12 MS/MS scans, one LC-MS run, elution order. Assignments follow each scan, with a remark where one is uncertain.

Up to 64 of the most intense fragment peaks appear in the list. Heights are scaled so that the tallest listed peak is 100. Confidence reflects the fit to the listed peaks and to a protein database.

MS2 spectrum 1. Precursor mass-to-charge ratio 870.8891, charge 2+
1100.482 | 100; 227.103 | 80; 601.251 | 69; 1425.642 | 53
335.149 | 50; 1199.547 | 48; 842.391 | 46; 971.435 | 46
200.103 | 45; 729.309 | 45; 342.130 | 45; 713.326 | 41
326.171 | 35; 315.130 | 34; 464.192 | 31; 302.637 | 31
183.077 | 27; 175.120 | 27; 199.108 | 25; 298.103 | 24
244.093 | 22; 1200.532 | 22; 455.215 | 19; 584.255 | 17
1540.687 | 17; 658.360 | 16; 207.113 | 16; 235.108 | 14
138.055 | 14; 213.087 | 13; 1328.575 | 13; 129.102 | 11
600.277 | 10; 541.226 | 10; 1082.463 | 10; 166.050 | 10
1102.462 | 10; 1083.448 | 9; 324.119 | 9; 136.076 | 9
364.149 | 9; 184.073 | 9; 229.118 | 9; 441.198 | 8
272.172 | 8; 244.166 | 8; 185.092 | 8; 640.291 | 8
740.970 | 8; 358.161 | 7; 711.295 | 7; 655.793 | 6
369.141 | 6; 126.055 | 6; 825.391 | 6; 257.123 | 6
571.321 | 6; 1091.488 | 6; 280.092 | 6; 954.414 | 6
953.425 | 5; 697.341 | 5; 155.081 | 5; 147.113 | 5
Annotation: 175.120 is y1, 335.149 is y2, 464.192 is y3, 601.251 is y4, 729.309 is y5, 842.391 is y6, 971.435 is y7, 1100.482 is y8, 1199.547 is y9, 600.277 is y9^2, 1425.642 is y11, 713.326 is y11^2, 200.103 is b2, 315.130 is b3, 541.226 is b5, 640.291 is b6, 711.295 is y5-18, 953.425 is y7-18, 954.414 is y7-17, 1082.463 is y8-18, 1083.448 is y8-17, 655.793 is y10-18^2, 183.077 is b2-17, 298.103 is b3-17, 185.092 is int DP-28, 199.108 is int PE-28, 213.087 is int DP, 227.103 is int PE, 229.118 is int EV, 244.093 is int QD, 324.119 is int DPE-18, 326.171 is int PEV, 342.130 is int DPE, 358.161 is int EVE, 441.198 is int DPEV, 455.215 is int PEVE, 584.255 is int PEVEE, 697.341 is int PEVEEL
Peptide call: AQDPEVEELQHEC(+57.02)R picked at isotope +1, secure, 99%

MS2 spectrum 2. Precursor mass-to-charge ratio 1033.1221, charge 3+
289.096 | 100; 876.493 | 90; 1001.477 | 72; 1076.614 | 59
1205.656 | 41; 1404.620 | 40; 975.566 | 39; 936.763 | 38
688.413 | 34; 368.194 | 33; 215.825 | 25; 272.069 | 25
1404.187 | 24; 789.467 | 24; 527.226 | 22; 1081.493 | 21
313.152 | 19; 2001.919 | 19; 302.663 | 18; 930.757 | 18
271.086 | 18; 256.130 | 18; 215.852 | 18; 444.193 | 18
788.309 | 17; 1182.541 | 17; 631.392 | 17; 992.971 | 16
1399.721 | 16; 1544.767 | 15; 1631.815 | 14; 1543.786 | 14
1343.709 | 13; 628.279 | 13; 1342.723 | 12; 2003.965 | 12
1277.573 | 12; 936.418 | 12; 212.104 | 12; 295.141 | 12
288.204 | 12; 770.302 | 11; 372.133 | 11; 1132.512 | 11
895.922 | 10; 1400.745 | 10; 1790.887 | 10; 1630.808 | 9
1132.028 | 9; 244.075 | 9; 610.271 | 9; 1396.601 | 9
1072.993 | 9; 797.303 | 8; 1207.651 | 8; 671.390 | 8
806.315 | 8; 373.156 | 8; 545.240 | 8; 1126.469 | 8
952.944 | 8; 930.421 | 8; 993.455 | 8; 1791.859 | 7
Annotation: 288.204 is y2, 631.392 is y5, 688.413 is y6, 789.467 is y7, 876.493 is y8, 975.566 is y9, 1076.614 is y10, 1205.656 is y11, 1342.723 is y12, 1399.721 is y13, 1543.786 is y15, 1630.808 is y16, 895.922 is y17^2, 952.944 is y18^2, 2001.919 is y19, 1001.477 is y19^2, 1081.493 is y20^2, 1132.028 is y21^2, 1182.541 is y22^2, 936.418 is y27^3, 289.096 is b2, 671.390 is y6-17, 992.971 is y19-17^2, 1072.993 is y20-17^2, 271.086 is b2-18, 272.069 is b2-17, 212.104 is int PN, 256.130 is int PGT, 313.152 is int PGTG, 372.133 is int C(+57.02)PN, 444.193 is int PGTGM, 545.240 is int PGTGMT, 1631.815 is y16 iso1
Peptide call: C(+57.02)QPGTGMTTC(+57.02)PNC(+57.02)SGSGHETVSTGPFVLR picked at isotope +2, secure, 99%

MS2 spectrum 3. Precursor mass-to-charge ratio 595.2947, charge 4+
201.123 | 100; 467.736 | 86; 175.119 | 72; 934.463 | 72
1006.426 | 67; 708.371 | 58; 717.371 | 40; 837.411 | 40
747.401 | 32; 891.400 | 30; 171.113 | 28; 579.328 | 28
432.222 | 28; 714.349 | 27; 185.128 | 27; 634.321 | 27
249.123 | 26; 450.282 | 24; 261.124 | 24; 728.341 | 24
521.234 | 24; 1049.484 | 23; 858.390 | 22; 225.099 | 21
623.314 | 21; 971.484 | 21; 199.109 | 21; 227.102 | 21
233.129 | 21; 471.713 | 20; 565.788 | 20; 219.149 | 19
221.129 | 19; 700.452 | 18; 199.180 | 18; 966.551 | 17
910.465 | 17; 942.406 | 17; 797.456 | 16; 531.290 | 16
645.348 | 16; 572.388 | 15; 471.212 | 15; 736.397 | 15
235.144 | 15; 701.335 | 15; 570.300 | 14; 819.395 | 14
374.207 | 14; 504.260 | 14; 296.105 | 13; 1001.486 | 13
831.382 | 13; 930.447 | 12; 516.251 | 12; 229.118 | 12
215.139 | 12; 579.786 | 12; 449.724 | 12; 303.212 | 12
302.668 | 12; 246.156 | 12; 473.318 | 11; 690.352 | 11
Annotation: 175.119 is y1, 303.212 is y2, 450.282 is y3, 579.328 is y4, 708.371 is y5, 837.411 is y6, 934.463 is y7, 467.736 is y7^2, 1049.484 is y8, 229.118 is b2, 623.314 is b5, 736.397 is b6, 579.786 is b9^2, 690.352 is y5-18, 819.395 is y6-18, 516.251 is y8-18^2, 891.400 is b15-17^2, 201.123 is a2, 171.113 is int VA, 199.109 is int PE-28, 227.102 is int PE
Peptide call: DIKEHLC(+57.02)YVAVDPEEEFKR picked at isotope +1, secure, 99%

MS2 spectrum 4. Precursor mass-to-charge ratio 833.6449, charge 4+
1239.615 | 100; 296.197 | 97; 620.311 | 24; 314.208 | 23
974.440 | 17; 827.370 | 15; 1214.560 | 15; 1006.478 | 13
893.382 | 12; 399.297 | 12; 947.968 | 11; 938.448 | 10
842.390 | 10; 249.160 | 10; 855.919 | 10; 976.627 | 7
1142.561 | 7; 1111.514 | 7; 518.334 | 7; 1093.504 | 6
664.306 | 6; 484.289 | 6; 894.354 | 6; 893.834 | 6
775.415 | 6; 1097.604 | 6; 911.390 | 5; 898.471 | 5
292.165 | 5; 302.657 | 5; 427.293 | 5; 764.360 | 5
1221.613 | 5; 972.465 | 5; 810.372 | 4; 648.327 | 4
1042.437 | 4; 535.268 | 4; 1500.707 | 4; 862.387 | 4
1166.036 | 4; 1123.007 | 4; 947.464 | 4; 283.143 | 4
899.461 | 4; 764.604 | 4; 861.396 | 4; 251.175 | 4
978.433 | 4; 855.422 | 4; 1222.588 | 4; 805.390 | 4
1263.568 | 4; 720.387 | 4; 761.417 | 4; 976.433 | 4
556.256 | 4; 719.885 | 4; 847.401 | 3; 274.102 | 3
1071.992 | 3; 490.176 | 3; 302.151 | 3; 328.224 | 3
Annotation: 535.268 is y4, 664.306 is y5, 827.370 is y6, 974.440 is y7, 1111.514 is y8, 556.256 is y8^2, 855.422 is y13^2, 1071.992 is y17^2, 1166.036 is y19^2, 1214.560 is y20^2, 842.390 is y21^3, 861.396 is y22^3, 518.334 is b4, 1093.504 is y8-18, 249.160 is a2, 855.919 is y13^2 iso1
Peptide call: LYKLDDGPPSTATC(+57.02)TREEALHFYETMQR picked at isotope +2, probable, 90%

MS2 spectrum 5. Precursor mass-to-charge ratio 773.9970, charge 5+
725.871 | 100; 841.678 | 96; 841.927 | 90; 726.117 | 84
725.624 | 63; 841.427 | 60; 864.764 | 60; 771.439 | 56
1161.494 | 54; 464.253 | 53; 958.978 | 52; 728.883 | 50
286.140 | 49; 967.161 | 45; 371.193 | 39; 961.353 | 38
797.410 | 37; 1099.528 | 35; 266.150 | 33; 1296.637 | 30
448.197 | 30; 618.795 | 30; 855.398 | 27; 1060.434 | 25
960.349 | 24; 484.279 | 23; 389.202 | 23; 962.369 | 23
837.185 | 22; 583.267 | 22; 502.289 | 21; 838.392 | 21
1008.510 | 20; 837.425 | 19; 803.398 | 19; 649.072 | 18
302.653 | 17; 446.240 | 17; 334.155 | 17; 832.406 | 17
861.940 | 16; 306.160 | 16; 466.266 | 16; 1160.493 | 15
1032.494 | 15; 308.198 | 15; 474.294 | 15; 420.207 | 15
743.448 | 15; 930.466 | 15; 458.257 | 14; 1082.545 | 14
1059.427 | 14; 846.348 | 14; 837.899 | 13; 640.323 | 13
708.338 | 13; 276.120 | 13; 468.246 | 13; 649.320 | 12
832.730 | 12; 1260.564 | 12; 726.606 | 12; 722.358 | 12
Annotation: 771.439 is y6, 458.257 is y8^2, 728.883 is y13^2, 797.410 is y14^2, 861.940 is y15^2, 930.466 is y16^2, 958.978 is y17^2, 1008.510 is y18^2, 832.406 is y23^3, 1296.637 is y24^2, 864.764 is y24^3, 967.161 is y27^3, 276.120 is b3, 389.202 is b4, 502.289 is b5, 371.193 is b4-18, 484.279 is b5-18, 474.294 is a5, 266.150 is int PPA, 308.198 is int LPP, 464.253 is int PPAPT
Peptide call: TSSLLPPAPTPPLPSSGTFVGHEHPMALESGTELPRR picked at isotope +2, probable, 90%

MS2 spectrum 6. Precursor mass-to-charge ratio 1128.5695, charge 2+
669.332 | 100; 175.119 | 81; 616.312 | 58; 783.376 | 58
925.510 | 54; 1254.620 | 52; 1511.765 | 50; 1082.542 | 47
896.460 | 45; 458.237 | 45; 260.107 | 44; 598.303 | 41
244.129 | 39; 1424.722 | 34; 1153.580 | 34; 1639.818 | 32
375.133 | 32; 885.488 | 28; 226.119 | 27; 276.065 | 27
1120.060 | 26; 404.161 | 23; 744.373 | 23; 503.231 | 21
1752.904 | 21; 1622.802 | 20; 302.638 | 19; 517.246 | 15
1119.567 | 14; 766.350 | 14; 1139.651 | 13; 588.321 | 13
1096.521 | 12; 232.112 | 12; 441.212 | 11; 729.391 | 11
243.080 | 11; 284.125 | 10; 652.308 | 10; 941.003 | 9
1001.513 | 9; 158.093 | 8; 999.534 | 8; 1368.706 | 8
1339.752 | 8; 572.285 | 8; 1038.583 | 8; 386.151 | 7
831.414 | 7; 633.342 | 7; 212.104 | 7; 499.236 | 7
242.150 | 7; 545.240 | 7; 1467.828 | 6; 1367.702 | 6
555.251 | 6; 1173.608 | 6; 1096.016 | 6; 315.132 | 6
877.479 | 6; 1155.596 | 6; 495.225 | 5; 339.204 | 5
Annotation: 175.119 is y1, 458.237 is y4, 572.285 is y5, 669.332 is y6, 783.376 is y7, 896.460 is y8, 1082.542 is y9, 1153.580 is y10, 1254.620 is y11, 1367.702 is y12, 1424.722 is y13, 1511.765 is y14, 1639.818 is y15, 1752.904 is y16, 941.003 is y17^2, 260.107 is b2, 375.133 is b3, 503.231 is b4, 616.312 is b5, 744.373 is b6, 831.414 is b7, 1001.513 is b9, 1173.608 is b11, 158.093 is y1-17, 441.212 is y4-17, 555.251 is y5-17, 652.308 is y6-17, 766.350 is y7-17, 1622.802 is y15-17, 598.303 is b5-18, 1155.596 is b11-18, 232.112 is a2, 588.321 is a5, 1119.567 is p-17^2, 212.104 is int NP, 242.150 is int LQ, 244.129 is int DK, 276.065 is int C(+57.02)D, 284.125 is int PAD, 404.161 is int C(+57.02)DK, 517.246 is int C(+57.02)DKL, 1120.060 is p-17^2 iso1, 1368.706 is y12 iso1
Peptide call: VC(+57.02)DKLQSGITAWLNPNPADR picked at isotope +1, secure, 99%

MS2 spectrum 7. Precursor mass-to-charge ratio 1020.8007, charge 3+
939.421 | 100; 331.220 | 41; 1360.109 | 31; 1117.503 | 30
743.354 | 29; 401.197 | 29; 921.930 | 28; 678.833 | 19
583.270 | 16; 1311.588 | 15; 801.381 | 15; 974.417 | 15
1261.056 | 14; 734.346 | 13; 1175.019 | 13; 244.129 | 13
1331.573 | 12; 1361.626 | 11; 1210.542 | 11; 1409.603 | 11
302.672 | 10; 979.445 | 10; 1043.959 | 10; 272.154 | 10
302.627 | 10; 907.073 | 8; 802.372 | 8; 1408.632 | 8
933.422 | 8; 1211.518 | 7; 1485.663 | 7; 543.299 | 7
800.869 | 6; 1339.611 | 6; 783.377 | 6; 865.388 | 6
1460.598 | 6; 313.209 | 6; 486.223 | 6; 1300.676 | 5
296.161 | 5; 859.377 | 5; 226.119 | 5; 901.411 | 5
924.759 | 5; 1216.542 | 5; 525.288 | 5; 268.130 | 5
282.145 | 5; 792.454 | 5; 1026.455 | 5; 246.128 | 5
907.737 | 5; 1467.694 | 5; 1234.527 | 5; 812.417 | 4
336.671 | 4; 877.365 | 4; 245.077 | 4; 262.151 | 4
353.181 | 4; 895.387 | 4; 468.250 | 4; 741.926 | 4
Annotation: 331.220 is y2, 543.299 is y4, 272.154 is y4^2, 801.381 is y6, 401.197 is y6^2, 678.833 is y11^2, 743.354 is y12^2, 800.869 is y13^2, 865.388 is y14^2, 921.930 is y15^2, 979.445 is y16^2, 1043.959 is y17^2, 1117.503 is y18^2, 1175.019 is y19^2, 1210.542 is y20^2, 1261.056 is y21^2, 1311.588 is y22^2, 1360.109 is y23^2, 1408.632 is y24^2, 939.421 is y24^3, 244.129 is b3, 313.209 is y2-18, 525.288 is y4-18, 783.377 is y6-18, 1467.694 is y12-18, 734.346 is y12-18^2, 226.119 is b3-18, 245.077 is int ED, 296.161 is int PPT, 486.223 is int PTTAD, 583.270 is int PPTTAD
Peptide call: TAAPPTTADFEDLEDEPVLMDEEPDRR picked at isotope +1, secure, 99%

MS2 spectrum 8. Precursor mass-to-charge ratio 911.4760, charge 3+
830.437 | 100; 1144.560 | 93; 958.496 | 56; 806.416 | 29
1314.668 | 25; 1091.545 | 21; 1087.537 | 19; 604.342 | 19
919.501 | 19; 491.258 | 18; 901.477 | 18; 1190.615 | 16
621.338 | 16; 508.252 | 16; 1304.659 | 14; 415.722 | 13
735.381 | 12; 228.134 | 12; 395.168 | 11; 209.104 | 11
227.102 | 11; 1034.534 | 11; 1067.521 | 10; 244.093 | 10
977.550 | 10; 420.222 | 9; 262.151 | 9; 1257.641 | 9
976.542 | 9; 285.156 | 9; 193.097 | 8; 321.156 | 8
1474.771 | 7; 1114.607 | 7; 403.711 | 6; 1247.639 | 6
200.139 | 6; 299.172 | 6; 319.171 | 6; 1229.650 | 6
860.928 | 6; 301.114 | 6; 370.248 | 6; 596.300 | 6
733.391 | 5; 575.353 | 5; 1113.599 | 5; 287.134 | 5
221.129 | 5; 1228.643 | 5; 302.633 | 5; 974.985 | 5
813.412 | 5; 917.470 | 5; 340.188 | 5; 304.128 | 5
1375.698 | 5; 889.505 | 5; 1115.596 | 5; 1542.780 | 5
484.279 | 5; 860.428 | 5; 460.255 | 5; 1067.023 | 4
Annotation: 262.151 is y2, 319.171 is y3, 420.222 is y4, 491.258 is y5, 604.342 is y6, 733.391 is y7, 830.437 is y8, 415.722 is y8^2, 901.477 is y9, 958.496 is y10, 1087.537 is y11, 1144.560 is y12, 1257.641 is y13, 1314.668 is y14, 209.104 is b2, 395.168 is b4, 508.252 is b5, 621.338 is b6, 735.381 is b7, 806.416 is b8, 403.711 is b8^2, 919.501 is b9, 460.255 is b9^2, 1034.534 is b10, 1091.545 is b11, 1190.615 is b12, 1247.639 is b13, 1304.659 is b14, 1474.771 is b16, 813.412 is y8-17, 200.139 is int IN-28, 227.102 is int PE, 228.134 is int IN, 244.093 is int GEG, 285.156 is int GGLG, 299.172 is int INA, 340.188 is int PEI
Peptide call: AHGEIINAIDGVGGLGIGEGAPEIATGSR picked at isotope +1, secure, 99%

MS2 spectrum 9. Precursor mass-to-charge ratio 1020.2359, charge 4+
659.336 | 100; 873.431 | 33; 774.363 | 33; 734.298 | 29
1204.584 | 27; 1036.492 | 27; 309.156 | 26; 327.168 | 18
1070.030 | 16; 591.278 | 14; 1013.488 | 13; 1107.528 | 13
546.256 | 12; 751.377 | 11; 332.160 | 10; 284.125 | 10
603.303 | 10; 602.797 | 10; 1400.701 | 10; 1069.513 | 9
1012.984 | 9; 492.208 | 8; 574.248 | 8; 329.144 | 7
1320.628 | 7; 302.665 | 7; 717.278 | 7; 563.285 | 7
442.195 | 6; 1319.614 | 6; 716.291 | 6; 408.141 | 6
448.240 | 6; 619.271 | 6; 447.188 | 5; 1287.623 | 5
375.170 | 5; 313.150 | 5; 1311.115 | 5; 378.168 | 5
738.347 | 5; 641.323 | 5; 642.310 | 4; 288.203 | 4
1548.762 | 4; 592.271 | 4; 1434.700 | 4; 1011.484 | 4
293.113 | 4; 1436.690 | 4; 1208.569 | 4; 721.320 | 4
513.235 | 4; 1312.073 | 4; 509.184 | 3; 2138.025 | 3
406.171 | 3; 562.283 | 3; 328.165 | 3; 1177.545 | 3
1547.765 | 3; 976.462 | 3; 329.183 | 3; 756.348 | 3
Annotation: 448.240 is y4, 562.283 is y5, 659.336 is y6, 774.363 is y7, 873.431 is y8, 1036.492 is y9, 1107.528 is y10, 1204.584 is y11, 602.797 is y11^2, 1319.614 is y12, 378.168 is b3, 492.208 is b4, 591.278 is b5, 738.347 is b6, 1320.628 is b11, 1012.984 is b17^2, 2138.025 is b18, 329.183 is y3-18, 641.323 is y6-18, 642.310 is y6-17, 756.348 is y7-18, 574.248 is b5-17, 721.320 is b6-17, 563.285 is a5, 284.125 is int DPA, 293.113 is int YE, 309.156 is int PQT-18, 313.150 is int PNT, 327.168 is int PQT, 329.144 is int VDN, 332.160 is int PAY, 406.171 is int NYGA, 408.141 is int YED, 442.195 is int PNTE, 447.188 is int DPAY, 509.184 is int TYED, 546.256 is int PAYVD, 619.271 is int PQTYE, 734.298 is int PQTYED, 603.303 is y11^2 iso1, 1013.488 is b17^2 iso1
Peptide call: YVDNVFPHKGYIWNYGALPQTYEDPAYVDPNTEAK picked at isotope +3, favoured, 75% / YVDNVFPHKGYIWN(+0.98)YGALPQTYEDPAYVDPNTEAK picked at isotope +2, outside chance, 10%

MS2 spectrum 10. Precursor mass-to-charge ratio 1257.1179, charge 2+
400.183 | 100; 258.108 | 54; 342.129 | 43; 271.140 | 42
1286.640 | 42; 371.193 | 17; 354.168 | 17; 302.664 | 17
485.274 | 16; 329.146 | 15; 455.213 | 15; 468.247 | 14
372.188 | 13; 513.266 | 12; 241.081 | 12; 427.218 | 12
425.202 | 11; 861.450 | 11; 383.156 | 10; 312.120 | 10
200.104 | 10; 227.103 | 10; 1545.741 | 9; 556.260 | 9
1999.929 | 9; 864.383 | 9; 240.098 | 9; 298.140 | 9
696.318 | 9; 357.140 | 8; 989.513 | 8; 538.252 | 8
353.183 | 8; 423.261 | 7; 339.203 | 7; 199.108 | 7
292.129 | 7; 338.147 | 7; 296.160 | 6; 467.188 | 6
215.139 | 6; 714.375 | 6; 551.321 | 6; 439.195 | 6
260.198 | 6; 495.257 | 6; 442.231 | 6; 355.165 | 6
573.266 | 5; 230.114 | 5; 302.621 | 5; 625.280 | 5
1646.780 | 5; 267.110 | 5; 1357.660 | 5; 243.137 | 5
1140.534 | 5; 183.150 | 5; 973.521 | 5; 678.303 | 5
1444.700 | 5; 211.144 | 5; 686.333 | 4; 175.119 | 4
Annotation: 260.198 is y2, 423.261 is y3, 551.321 is y4, 714.375 is y5, 861.450 is y6, 989.513 is y7, 1286.640 is y10, 1357.660 is y11, 1444.700 is y12, 1545.741 is y13, 1999.929 is y17, 271.140 is b3, 400.183 is b4, 513.266 is b5, 383.156 is b4-17, 495.257 is b5-18, 372.188 is a4, 485.274 is a5, 298.140 is int PAE, 329.146 is int AQE, 342.129 is int PED, 353.183 is int QEI-18, 371.193 is int QEI, 439.195 is int QFY, 442.231 is int AQEI, 455.213 is int IPED, 468.247 is int QEIP, 556.260 is int PEDIT, 573.266 is int PAEQF
Peptide call: AAQEIPEDITSAPAEQFYQYLK picked at isotope +1, secure, 99%

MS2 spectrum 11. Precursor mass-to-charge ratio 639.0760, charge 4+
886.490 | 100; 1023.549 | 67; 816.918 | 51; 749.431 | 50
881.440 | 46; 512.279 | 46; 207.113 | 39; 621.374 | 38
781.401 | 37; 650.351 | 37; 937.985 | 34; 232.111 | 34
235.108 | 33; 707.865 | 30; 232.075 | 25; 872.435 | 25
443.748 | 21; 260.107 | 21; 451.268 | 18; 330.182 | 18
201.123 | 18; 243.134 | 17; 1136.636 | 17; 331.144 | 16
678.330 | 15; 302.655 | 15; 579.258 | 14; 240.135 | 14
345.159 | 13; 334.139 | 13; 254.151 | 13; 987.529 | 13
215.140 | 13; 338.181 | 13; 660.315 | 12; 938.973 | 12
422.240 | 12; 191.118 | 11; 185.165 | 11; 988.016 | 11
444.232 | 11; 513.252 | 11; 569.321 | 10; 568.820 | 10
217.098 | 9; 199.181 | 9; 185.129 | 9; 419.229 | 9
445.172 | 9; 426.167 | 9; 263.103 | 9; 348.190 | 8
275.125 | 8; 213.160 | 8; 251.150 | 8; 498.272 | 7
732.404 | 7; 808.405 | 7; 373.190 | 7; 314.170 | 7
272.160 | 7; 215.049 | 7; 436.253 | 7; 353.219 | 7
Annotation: 338.181 is y2, 451.268 is y3, 621.374 is y5, 749.431 is y6, 886.490 is y7, 443.748 is y7^2, 1023.549 is y8, 512.279 is y8^2, 1136.636 is y9, 568.820 is y9^2, 650.351 is y10^2, 707.865 is y11^2, 781.401 is y12^2, 816.918 is y13^2, 881.440 is y14^2, 937.985 is y15^2, 235.108 is b2, 348.190 is b3, 419.229 is b4, 579.258 is b5, 678.330 is b6, 732.404 is y6-17, 808.405 is y13-17^2, 872.435 is y14-18^2, 217.098 is b2-18, 330.182 is b3-18, 660.315 is b6-18, 207.113 is a2, 185.129 is int LA, 185.165 is int VI-28, 201.123 is int SL, 213.160 is int VI, 215.140 is int IE-28, 232.075 is int AC(+57.02), 232.111 is int C(+57.02)V-28, 243.134 is int IE, 251.150 is int LH, 254.151 is int SLA-18, 260.107 is int C(+57.02)V, 263.103 is int FD, 272.160 is int SLA, 275.125 is int HH, 314.170 is int IEA, 331.144 is int AC(+57.02)V, 334.139 is int AFD, 345.159 is int LAC(+57.02), 373.190 is int C(+57.02)VI, 426.167 is int FDY, 569.321 is y9^2 iso1
Peptide call: FSLAC(+57.02)VIEAFDYLHHQGIIYR picked at isotope +1, secure, 99%

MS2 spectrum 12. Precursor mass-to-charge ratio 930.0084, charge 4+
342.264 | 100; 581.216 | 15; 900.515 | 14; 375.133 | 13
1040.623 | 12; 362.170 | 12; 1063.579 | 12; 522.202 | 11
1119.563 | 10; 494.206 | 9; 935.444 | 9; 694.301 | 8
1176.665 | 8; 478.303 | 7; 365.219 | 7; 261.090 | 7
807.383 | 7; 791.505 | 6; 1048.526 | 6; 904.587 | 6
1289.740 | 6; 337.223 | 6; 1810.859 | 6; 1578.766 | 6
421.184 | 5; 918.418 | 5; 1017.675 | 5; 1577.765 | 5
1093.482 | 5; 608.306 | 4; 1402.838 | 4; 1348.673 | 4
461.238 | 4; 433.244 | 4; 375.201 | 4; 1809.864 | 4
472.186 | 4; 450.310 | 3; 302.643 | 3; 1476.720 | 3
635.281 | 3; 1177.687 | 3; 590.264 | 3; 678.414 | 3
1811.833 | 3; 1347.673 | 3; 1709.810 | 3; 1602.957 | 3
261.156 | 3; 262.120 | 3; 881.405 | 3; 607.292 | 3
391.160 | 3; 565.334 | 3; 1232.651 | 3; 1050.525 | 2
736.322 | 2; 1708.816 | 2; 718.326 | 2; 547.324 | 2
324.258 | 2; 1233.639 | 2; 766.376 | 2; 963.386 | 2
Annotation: 900.515 is y8, 1063.579 is y9, 1176.665 is y10, 1289.740 is y11, 1402.838 is y12, 1602.957 is y14, 1040.623 is y19^2, 362.170 is b3, 461.238 is b4, 608.306 is b5, 766.376 is b7, 881.405 is b8, 1093.482 is b10, 433.244 is a4, 365.219 is int PGPI, 375.133 is int DMQ, 472.186 is int PDMQ, 478.303 is int PGPIL, 565.334 is int PGPILS
Peptide call: FVDVFGTDPDMQALVPGPILSLLLLYPLTENAKK picked at isotope +2, probable, 90%

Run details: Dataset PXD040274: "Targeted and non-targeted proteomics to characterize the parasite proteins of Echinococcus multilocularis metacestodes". The sample originates from Echinococcus multilocularis. Recorded for this sample: material: metacestode vesicle tissue; method: nanoLC C18, Q Exactive, data-dependent label-free. Digestion enzyme: trypsin. Fragmentation was done with HCD.